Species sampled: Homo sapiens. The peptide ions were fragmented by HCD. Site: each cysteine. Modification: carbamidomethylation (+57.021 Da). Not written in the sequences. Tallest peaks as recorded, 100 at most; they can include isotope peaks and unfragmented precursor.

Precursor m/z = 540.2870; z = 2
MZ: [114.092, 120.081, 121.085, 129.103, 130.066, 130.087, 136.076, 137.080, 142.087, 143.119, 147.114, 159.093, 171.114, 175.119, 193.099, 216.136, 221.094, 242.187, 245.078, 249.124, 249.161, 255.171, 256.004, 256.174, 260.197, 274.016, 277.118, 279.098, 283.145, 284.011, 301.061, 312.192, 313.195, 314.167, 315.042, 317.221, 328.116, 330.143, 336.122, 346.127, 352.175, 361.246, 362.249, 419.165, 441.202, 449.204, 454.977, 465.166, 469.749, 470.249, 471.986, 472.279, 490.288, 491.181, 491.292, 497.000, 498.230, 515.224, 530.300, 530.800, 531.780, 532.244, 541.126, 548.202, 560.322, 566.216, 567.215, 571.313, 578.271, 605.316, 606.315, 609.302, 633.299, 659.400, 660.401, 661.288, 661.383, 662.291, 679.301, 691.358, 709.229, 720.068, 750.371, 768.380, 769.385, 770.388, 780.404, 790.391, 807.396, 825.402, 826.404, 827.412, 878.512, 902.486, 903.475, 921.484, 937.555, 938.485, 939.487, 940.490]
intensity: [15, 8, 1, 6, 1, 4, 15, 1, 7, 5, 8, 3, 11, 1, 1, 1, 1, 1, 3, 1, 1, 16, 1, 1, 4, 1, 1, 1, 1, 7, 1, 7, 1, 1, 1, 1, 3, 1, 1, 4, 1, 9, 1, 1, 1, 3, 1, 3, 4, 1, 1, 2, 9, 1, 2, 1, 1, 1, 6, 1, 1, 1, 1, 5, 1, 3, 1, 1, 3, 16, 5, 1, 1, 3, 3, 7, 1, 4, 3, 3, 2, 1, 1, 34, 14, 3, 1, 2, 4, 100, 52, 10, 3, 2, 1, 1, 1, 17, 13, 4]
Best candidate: [Acetyl]-VLGYDETIK [firm, 99%]
Chemical formula: C49H78N10O17
Error: +4.4 ppm
Intensity explained: 80%
Backbone bonds with an ion: 8 of 8
Neutral mass: 1078.559 Da
Order not fixed by the main ion series: none
Assigned peaks:
114.092: a1
129.103: y1-H2O
130.087: y1-NH3
136.076: imm Y
137.080: imm Y isotope
142.087: b1
143.119: int LG-CO
147.114: y1
171.114: int LG
193.099: int GY-CO
221.094: int GY
242.187: y2-H2O
245.078: int DE
255.171: b2
256.174: b2 isotope
260.197: y2
279.098: int YD
312.192: b3
313.195: b3 isotope
328.116: int DET-H2O
336.122: int GYD
346.127: int DET
361.246: y3
362.249: y3 isotope
449.204: int LGYD
465.166: int GYDE
469.749: y8^2+
470.249: y8^2+ isotope
472.279: y4-H2O
490.288: y4
491.292: y4 isotope
605.316: y5
606.315: y5 isotope
750.371: y6-H2O
768.380: y6
769.385: y6 isotope
770.388: y6 2nd isotope
807.396: y7-H2O
825.402: y7
826.404: y7 isotope
827.412: y7 2nd isotope
938.485: y8
939.487: y8 isotope
940.490: y8 2nd isotope